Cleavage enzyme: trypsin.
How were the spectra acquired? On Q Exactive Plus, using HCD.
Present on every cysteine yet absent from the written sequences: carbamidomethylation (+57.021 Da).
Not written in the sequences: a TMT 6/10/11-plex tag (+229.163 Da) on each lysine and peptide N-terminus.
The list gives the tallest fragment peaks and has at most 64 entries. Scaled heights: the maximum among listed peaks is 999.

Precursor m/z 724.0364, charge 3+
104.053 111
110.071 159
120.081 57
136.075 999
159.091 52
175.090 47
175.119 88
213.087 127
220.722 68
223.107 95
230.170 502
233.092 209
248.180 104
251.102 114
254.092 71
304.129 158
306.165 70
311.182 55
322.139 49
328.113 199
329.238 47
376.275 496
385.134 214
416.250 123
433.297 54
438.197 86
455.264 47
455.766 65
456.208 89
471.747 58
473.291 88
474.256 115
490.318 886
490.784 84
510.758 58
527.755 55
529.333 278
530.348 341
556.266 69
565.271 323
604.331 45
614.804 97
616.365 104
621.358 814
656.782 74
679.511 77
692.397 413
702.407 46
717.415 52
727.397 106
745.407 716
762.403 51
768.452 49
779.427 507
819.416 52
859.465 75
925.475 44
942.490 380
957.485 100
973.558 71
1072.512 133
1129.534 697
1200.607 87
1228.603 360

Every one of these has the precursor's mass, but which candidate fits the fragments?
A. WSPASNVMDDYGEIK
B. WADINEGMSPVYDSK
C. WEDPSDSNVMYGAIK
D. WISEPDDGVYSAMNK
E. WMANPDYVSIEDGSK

Chosen: D (WISEPDDGVYSAMNK). Matched b and y ions by option: 2 for A, 2 for B, 2 for C, 16 for D and 2 for E.

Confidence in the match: 0.99
Fragment matches:
| m/z | ion |
|---|---|
| 104.053 | immonium M |
| 136.075 | immonium Y |
| 159.091 | immonium W |
| 213.087 | internal PD |
| 223.107 | internal YS-CO |
| 230.170 | intact tag |
| 233.092 | internal YS-H2O |
| 251.102 | internal YS |
| 304.129 | internal YSA-H2O |
| 311.182 | y(3)++ |
| 322.139 | internal YSA |
| 328.113 | internal PDD |
| 376.275 | y(1) |
| 385.134 | internal PDDG |
| 416.250 | b(1) |
| 471.747 | y(6)++ |
| 473.291 | y(2)-NH3 |
| 490.318 | y(2) |
| 529.333 | b(2) |
| 604.331 | y(3)-NH3 |
| 616.365 | b(3) |
| 621.358 | y(3) |
| 692.397 | y(4) |
| 717.415 | a(4) |
| 727.397 | b(4)-H2O |
| 745.407 | b(4) |
| 762.403 | y(5)-NH3 |
| 779.427 | y(5) |
| 942.490 | y(6) |
| 957.485 | b(6) |
| 1072.512 | b(7) |
| 1129.534 | b(8) |
| 1200.607 | a(9) |
| 1228.603 | b(9) |